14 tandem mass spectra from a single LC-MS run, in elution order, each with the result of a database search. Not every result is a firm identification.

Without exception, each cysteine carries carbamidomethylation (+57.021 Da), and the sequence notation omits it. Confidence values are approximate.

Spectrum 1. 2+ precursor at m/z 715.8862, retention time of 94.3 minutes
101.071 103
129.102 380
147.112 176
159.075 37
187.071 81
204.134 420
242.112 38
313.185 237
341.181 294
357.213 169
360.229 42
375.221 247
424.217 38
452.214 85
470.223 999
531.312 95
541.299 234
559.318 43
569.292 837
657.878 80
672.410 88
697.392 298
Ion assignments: 147.112: y(1) | 204.134: y(2) | 360.229: y(4) | 559.318: y(6) | 672.410: y(7) | 657.878: y(13)^2 | 187.071: b(2) | 129.102: y(1)-H2O | 159.075: a(2) | 101.071: imm Q
Putative peptide: DAQDSLKLAQGVGK via the M+1 peak (0.99)

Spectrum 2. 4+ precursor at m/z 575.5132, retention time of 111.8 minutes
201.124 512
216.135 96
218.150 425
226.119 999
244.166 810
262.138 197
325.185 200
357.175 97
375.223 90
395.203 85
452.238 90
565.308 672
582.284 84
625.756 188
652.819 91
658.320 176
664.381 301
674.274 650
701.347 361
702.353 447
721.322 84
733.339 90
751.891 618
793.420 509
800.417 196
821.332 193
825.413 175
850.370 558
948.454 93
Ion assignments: 262.138: y(2) | 375.223: y(3) | 658.320: y(11)^2 | 733.339: y(18)^3 | 674.274: b(6) | 821.332: b(7) | 625.756: b(10)^2
Putative peptide: TREGN(deam)DFYHEMKDSNVLDK (0.85)

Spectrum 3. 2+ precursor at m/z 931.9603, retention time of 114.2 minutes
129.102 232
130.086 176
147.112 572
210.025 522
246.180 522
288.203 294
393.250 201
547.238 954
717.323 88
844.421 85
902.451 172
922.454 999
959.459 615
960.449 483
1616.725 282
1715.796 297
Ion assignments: 147.112: y(1) | 246.180: y(2) | 393.250: y(3) | 902.451: y(8) | 844.421: b(8) | 959.459: b(9) | 129.102: y(1)-H2O | 130.086: y(1)-NH3 | 922.454: p-NH3^2
Putative peptide: NRTQSASVDFSSTSFVK via the M+2 peak (0.90)

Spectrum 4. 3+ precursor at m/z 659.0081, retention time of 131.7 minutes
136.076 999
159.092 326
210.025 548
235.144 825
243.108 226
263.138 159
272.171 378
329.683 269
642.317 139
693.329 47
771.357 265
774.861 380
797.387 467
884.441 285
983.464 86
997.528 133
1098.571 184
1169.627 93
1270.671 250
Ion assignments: 642.317: y(6) | 771.357: y(7) | 884.441: y(8) | 997.528: y(9) | 1098.571: y(10) | 1169.627: y(11) | 1270.671: y(12) | 263.138: b(2) | 235.144: a(2) | 243.108: internal NQ | 136.076: imm Y
Putative peptide: VYNQSLTATLIETHGAEK (0.65) or VYNQSLTATLIETHGEAK (0.25)
Another sequence also explains some of the peaks.

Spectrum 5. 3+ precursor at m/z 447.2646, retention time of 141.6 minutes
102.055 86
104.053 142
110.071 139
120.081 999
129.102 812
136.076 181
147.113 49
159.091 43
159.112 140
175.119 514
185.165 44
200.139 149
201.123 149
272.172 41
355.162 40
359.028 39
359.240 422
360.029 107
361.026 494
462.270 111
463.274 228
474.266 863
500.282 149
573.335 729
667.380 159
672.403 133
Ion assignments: 175.119: y(1) | 359.240: y(3) | 474.266: y(4) | 573.335: y(5) | 672.403: y(6) | 200.139: b(2) | 667.380: b(6) | 355.162: internal PQE | 102.055: imm E
Putative peptide: AKLPQEVVDALR via the M+1 peak (0.99)

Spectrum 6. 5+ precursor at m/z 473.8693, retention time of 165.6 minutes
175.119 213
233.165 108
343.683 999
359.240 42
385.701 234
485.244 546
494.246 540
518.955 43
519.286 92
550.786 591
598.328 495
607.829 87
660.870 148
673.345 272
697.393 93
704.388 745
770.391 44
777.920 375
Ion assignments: 175.119: y(1) | 359.240: y(3) | 660.870: y(11)^2 | 704.388: y(12)^2 | 777.920: y(13)^2 | 518.955: y(13)^3 | 485.244: b(4) | 598.328: b(5) | 697.393: b(6) | 519.286: y(13)^3 iso1
Putative peptide: ARQELVLFSTLRPEHIDLAR via the M+1 peak (0.90)

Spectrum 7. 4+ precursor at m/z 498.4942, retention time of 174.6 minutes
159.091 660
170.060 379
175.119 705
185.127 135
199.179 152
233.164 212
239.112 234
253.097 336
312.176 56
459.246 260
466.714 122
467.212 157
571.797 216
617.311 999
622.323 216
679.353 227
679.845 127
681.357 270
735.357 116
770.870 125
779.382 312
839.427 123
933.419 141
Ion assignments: 175.119: y(1) | 312.176: y(2) | 459.246: y(3) | 839.427: y(6) | 571.797: y(8)^2 | 622.323: y(9)^2 | 679.353: y(10)^2 | 779.382: y(12)^2 | 735.357: y(11)-NH3^2 | 770.870: y(12)-NH3^2 | 159.091: imm W
Putative peptide: WM(ox)VAENTFRPPWFHR via the M+1 peak (0.99)

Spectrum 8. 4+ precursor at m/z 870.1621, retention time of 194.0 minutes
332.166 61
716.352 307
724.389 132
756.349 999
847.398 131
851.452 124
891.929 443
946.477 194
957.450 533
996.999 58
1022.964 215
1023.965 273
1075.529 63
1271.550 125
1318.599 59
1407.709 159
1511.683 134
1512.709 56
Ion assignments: 1511.683: y(13) | 756.349: y(13)^2 | 891.929: y(16)^2 | 957.450: y(17)^2 | 1022.964: y(18)^2 | 847.398: b(7) | 946.477: b(8) | 1075.529: b(9) | 1318.599: b(11) | 716.352: b(12)^2 | 1512.709: b(27)-H2O^2 | 332.166: internal MTV
Putative peptide: RVFPDMTVEENLMMGTIPIGDKHADEDMQR via the M+2 peak (0.90)

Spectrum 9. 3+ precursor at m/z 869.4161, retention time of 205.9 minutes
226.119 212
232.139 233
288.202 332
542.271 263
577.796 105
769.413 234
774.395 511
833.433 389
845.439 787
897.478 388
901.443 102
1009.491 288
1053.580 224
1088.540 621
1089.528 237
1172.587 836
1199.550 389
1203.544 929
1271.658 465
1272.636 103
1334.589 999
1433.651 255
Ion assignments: 288.202: y(2) | 774.395: y(6) | 845.439: y(7) | 1088.540: y(9) | 1203.544: y(10) | 1334.589: y(11) | 1433.651: y(12) | 901.443: b(8) | 1172.587: b(11) | 1271.658: b(12) | 542.271: b(10)-H2O^2 | 577.796: b(11)-H2O^2
Putative peptide: SREALQESLSAVMDNEADELELR via the M+1 peak (0.90)

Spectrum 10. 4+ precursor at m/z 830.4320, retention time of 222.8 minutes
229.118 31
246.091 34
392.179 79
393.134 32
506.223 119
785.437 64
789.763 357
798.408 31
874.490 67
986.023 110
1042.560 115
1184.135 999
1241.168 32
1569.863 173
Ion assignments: 874.490: y(8) | 1569.863: y(14) | 785.437: y(14)^2 | 986.023: y(17)^2 | 1042.560: y(18)^2 | 1184.135: y(21)^2 | 789.763: y(21)^3 | 229.118: internal DL | 246.091: internal MN | 392.179: internal YDL | 506.223: internal NYDL
Putative peptide: AQMNYDLIPSVIYTHPEIAWVGKTEQALK via the M+3 peak (0.45) or AQMN(deam)YDLIPSVIYTHPEIAWVGKTEQALK via the M+2 peak (0.10)
The 1 Da shift has two readings: isotope or deamidation.

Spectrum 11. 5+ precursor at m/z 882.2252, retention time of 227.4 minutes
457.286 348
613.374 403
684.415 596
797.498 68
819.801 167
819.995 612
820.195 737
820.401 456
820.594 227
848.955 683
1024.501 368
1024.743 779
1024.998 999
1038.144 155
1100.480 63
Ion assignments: 457.286: y(4) | 613.374: y(6) | 684.415: y(7) | 797.498: y(8) | 819.801: y(38)^5 | 819.995: y(38)^5 iso1 | 820.195: y(38)^5 iso2 | 820.401: y(38)^5 iso3
Putative peptide: FYPAGDVTAHMVGFTDLDDHGREGVELAYEEWLAGVPGKR via the M+2 peak (0.30) or FYPAGDVTAHM(ox)VGFTDLDDHGREGVELAYDEWLAGVPGKR (0.30)
Another sequence also explains some of the peaks.

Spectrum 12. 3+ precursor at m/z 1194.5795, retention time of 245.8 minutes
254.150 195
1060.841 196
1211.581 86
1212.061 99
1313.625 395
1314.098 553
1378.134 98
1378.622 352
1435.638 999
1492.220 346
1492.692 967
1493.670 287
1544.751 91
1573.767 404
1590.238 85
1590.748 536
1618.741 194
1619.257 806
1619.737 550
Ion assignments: 1211.581: y(20)^2 | 1313.625: y(22)^2 | 1378.134: y(23)^2 | 1435.638: y(24)^2 | 1590.238: y(27)^2 | 1618.741: y(28)^2 | 254.150: internal GPV | 1590.748: y(27)^2 iso1
Putative peptide: MVIGPVIDEGFYYDIAYERPFTPEDMAAIEK via the M+2 peak (0.60)

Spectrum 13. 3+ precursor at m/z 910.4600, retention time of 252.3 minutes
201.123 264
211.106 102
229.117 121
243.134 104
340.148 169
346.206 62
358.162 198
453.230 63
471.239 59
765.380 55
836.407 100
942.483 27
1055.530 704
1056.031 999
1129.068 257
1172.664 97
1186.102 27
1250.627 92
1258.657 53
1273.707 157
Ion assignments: 346.206: y(3) | 942.483: y(16)^2 | 1055.530: y(18)^2 | 1129.068: y(19)^2 | 229.117: b(2) | 358.162: b(3) | 471.239: b(4) | 211.106: b(2)-H2O | 340.148: b(3)-H2O | 453.230: b(4)-H2O | 201.123: a(2) | 243.134: internal EL | 1056.031: y(18)^2 iso1
Putative peptide: EVELFPEWYVGRELGLTFTDAQK via the M+2 peak (0.80) or EVELFPEWYVGRELGLTFSEAQK via the M+2 peak (0.10)
Another sequence also explains some of the peaks.

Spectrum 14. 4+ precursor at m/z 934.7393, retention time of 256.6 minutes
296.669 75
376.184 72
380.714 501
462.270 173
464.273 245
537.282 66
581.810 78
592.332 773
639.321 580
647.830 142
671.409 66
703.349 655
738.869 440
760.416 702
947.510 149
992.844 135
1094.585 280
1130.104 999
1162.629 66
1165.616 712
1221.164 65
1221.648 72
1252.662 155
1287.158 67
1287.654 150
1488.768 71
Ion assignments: 462.270: y(4) | 1130.104: y(21)^2 | 1165.616: y(22)^2 | 1287.158: y(24)^2 | 464.273: b(4) | 592.332: b(5) | 296.669: b(5)^2 | 760.416: b(7) | 380.714: b(7)^2 | 581.810: b(11)^2 | 639.321: b(12)^2 | 703.349: b(13)^2 | 738.869: b(14)^2 | 1287.654: b(25)^2 | 537.282: b(10)-H2O^2
Putative peptide: RGIHQPAPSFADQAGGNDLLETGIKVIDLVCPFAK via the M+1 peak (0.90)

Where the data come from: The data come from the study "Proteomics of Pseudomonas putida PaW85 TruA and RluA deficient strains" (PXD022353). Organism: Pseudomonas putida KT2440. The sample: strain: PaW85 (KT2440 isogenic); material: whole cells; genotype: truA deletion; medium: M9 glucose + casamino acids; time: mid-log phase. Digestion: trypsin. Instrument used: LTQ Orbitrap XL.